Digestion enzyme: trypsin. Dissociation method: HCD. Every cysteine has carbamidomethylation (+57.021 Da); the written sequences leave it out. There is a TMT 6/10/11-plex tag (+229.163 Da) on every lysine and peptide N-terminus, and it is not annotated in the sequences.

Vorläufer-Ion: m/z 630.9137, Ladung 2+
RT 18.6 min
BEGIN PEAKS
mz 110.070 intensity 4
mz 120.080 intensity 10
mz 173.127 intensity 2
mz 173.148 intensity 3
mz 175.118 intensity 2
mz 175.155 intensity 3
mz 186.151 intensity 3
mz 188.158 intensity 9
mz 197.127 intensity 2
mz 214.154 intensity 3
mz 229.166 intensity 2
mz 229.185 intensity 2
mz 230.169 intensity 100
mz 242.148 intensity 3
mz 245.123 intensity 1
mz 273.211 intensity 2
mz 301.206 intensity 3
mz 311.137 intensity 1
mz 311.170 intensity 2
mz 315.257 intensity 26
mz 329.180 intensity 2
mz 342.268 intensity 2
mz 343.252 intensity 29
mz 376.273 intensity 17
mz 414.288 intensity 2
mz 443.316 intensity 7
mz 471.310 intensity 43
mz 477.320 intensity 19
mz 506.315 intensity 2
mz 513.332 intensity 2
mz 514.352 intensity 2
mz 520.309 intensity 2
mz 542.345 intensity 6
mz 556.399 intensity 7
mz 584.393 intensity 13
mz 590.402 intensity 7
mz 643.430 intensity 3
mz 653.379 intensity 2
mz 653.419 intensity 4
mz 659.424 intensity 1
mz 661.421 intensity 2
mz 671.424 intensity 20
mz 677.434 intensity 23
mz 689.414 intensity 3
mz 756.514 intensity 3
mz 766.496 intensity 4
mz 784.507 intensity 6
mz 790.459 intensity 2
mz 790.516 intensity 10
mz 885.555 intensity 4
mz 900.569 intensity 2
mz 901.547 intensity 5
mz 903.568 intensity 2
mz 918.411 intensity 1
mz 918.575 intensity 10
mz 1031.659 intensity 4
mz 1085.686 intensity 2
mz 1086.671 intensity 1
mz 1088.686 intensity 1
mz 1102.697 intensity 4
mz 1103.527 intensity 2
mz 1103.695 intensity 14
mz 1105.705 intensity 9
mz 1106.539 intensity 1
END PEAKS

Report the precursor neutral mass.
Multiplying (m/z − 1.00728) by 2 gives a neutral mass of 1259.813 Da.

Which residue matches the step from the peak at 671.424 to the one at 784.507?
Delta = 113.083; match: leucine or isoleucine (L/I) (residue mass 113.084).

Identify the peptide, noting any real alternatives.
IQISITK 0.98

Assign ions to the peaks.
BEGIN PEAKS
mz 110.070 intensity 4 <?>
mz 120.080 intensity 10 <?>
mz 173.127 intensity 2 <?>
mz 173.148 intensity 3 <?>
mz 175.118 intensity 2 <?>
mz 175.155 intensity 3 <?>
mz 186.151 intensity 3 <?>
mz 188.158 intensity 9 <?>
mz 197.127 intensity 2 <?>
mz 214.154 intensity 3 <internal-QI-28>
mz 229.166 intensity 2 <?>
mz 229.185 intensity 2 <?>
mz 230.169 intensity 100 <tag ion>
mz 242.148 intensity 3 <internal-QI>
mz 245.123 intensity 1 <?>
mz 273.211 intensity 2 <?>
mz 301.206 intensity 3 <?>
mz 311.137 intensity 1 <?>
mz 311.170 intensity 2 <internal-QIS-18>
mz 315.257 intensity 26 <a1>
mz 329.180 intensity 2 <internal-QIS>
mz 342.268 intensity 2 <?>
mz 343.252 intensity 29 <b1>
mz 376.273 intensity 17 <y1>
mz 414.288 intensity 2 <?>
mz 443.316 intensity 7 <a2>
mz 471.310 intensity 43 <b2>
mz 477.320 intensity 19 <y2>
mz 506.315 intensity 2 <?>
mz 513.332 intensity 2 <?>
mz 514.352 intensity 2 <?>
mz 520.309 intensity 2 <?>
mz 542.345 intensity 6 <?>
mz 556.399 intensity 7 <a3>
mz 584.393 intensity 13 <b3>
mz 590.402 intensity 7 <y3>
mz 643.430 intensity 3 <a4>
mz 653.379 intensity 2 <?>
mz 653.419 intensity 4 <b4-18>
mz 659.424 intensity 1 <y4-18>
mz 661.421 intensity 2 <?>
mz 671.424 intensity 20 <b4>
mz 677.434 intensity 23 <y4>
mz 689.414 intensity 3 <?>
mz 756.514 intensity 3 <a5>
mz 766.496 intensity 4 <b5-18>
mz 784.507 intensity 6 <b5>
mz 790.459 intensity 2 <?>
mz 790.516 intensity 10 <y5>
mz 885.555 intensity 4 <b6>
mz 900.569 intensity 2 <y6-18>
mz 901.547 intensity 5 <y6-17>
mz 903.568 intensity 2 <?>
mz 918.411 intensity 1 <?>
mz 918.575 intensity 10 <y6>
mz 1031.659 intensity 4 <?>
mz 1085.686 intensity 2 <?>
mz 1086.671 intensity 1 <?>
mz 1088.686 intensity 1 <?>
mz 1102.697 intensity 4 <?>
mz 1103.527 intensity 2 <?>
mz 1103.695 intensity 14 <?>
mz 1105.705 intensity 9 <?>
mz 1106.539 intensity 1 <?>
END PEAKS

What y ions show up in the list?
y1, y2, y3, y4, y5 and y6.

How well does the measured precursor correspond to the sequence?
With a calculated m/z of 630.9182, the error comes to -7.1 ppm.

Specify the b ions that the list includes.
b1, b2, b3, b4, b5 and b6.